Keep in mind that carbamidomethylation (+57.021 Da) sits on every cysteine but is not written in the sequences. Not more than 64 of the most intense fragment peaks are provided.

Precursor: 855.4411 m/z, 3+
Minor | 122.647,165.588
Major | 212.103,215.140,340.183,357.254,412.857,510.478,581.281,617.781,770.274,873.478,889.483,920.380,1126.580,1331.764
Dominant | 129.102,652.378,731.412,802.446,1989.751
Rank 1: ELPNPLREGEQSAAAQAAPYNPLK
Assignment confidence: toss-up, 60%
Lower-ranked matches: nothing close
Identified fragments: 129.10 y1-H2O; 215.14 a2; 340.18 b3; 357.25 y3; 731.41 y6; 802.45 y7; 873.48 y8; 1126.58 y11-NH3

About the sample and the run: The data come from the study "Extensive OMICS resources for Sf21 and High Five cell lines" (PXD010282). The study's record names Spodoptera frugiperda and Trichoplusia ni. The sample: strain: High Five; material: cells; extract: tryptic peptides, high pH reversed-phase prefractionated; method: MaxQuant Andromeda peak list, HCD FTMS. Protein cleavage by trypsin. Multiply charged fragments may be listed at their singly charged m/z, since the data were charge-deconvoluted.